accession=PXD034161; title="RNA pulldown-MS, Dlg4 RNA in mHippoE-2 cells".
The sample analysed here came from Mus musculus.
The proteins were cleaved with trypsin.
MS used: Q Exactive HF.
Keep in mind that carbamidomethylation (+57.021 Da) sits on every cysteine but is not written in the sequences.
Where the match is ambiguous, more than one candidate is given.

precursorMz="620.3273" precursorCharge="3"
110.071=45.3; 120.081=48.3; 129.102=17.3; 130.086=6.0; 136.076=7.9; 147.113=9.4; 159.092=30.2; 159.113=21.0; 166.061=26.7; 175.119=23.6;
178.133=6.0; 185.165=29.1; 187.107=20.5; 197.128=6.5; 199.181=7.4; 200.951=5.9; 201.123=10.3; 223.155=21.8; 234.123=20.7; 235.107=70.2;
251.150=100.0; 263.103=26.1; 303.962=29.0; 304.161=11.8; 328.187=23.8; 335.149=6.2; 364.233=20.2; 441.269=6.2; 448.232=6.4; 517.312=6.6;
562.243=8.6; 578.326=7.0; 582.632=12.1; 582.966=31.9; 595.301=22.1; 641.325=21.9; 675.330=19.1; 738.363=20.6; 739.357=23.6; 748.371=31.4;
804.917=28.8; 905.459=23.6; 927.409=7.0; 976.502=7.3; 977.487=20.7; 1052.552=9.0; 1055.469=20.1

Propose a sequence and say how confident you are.
LHIVDLLQDHLEEER
Certainty: 0.99
Other candidates: none

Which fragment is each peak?
110.071: imm. H
175.119: y1
223.155: a2
251.150: b2
304.161: y2
328.187: int. IVD
364.233: b3
441.269: int. IVDL
562.243: y4
578.326: b5
582.632: y14 3+
641.325: y10 2+
675.330: y5
739.357: y12-H2O 2+
748.371: y12 2+
804.917: y13 2+
927.409: y7
1055.469: y8